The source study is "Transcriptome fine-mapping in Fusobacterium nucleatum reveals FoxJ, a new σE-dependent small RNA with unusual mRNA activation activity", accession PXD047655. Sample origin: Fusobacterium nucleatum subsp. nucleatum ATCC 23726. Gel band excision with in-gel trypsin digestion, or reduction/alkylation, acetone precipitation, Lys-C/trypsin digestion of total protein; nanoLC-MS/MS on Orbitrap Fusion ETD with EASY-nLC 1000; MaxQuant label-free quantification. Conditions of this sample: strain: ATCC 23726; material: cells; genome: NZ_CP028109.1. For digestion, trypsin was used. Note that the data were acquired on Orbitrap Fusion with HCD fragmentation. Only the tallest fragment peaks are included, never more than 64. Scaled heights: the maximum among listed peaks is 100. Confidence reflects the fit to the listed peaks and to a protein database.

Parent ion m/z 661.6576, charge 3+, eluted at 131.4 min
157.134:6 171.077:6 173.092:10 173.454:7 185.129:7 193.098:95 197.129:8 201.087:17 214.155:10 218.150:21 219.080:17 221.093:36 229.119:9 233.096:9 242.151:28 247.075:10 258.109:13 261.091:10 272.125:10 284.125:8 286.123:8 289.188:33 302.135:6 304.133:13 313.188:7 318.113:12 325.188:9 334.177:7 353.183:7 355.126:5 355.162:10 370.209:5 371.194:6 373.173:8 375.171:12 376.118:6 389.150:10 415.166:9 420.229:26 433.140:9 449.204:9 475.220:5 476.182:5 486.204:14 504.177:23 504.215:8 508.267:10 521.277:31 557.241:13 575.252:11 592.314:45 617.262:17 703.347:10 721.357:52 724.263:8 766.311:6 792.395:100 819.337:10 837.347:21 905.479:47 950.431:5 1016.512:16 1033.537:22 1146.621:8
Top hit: GYIDMEGAIQIAEATMAAK
Confidence: 99%
Modifications: none | Precursor mass error: +1.0 ppm | Matched intensity: 84% | Bonds covered: 14 of 18 | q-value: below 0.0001 | From protein: Glutaconyl-CoA decarboxylase subunit alpha (gcdA, D5RC23) | Protein positions: 227-245 | Measured neutral mass: 1981.951 Da
Peak annotations:
792.395,y8
193.098,a2
721.357,y7
905.479,y9
592.314,y6
221.093,b2
289.188,y3
521.277,y5
242.151,internal IQ
420.229,y4
1033.537,y10
218.150,y2
837.347,b8
201.087,internal AE
219.080,internal DM-CO
1016.512,y10-NH3
258.109,internal EGA
304.133,internal ATM
375.171,internal ATMA
318.113,internal MEG
508.267,y10-H2O++
261.091,internal ME
272.125,internal AEA
247.075,internal DM
389.150,internal MEGA
214.155,internal IQ-CO
819.337,b8-H2O
703.347,y7-H2O
173.092,internal AT
449.204,b4
233.096,internal TM
433.140,internal DMEG
229.119,internal ID
286.123,internal ATM-H2O
284.125,internal EAT-H2O
373.173,internal AEAT
1146.621,y11
313.188,internal AIQ
185.129,internal AI
334.177,b3
376.118,internal DME
302.135,internal EAT
157.134,internal AI-CO
766.311,b7
371.194,internal EGAI
370.209,internal GAIQ
950.431,b9